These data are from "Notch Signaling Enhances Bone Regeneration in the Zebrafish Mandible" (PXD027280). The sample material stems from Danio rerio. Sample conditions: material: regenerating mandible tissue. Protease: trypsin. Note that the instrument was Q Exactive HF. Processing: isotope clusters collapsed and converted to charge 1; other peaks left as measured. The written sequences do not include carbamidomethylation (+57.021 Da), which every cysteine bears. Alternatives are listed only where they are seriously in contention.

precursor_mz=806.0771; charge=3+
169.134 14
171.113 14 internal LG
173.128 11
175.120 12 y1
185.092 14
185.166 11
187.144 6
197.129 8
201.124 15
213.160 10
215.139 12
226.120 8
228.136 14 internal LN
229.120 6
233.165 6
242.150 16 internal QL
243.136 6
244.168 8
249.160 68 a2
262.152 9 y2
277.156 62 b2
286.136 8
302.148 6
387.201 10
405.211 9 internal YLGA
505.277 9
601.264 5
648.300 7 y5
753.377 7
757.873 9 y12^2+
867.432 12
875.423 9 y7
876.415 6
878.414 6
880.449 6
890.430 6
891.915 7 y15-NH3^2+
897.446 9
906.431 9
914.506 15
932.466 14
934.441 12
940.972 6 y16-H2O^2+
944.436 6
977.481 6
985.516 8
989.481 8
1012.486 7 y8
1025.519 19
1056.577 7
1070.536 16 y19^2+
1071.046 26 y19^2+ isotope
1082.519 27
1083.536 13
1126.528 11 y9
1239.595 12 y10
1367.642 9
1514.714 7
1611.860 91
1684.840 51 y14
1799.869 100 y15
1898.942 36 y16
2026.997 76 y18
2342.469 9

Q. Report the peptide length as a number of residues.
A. Length: 21 residues.

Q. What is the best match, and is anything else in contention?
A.
* IYLGAVN(+0.98)GIFQLNHNLQEESR [0.98]

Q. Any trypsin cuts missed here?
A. Zero missed sites.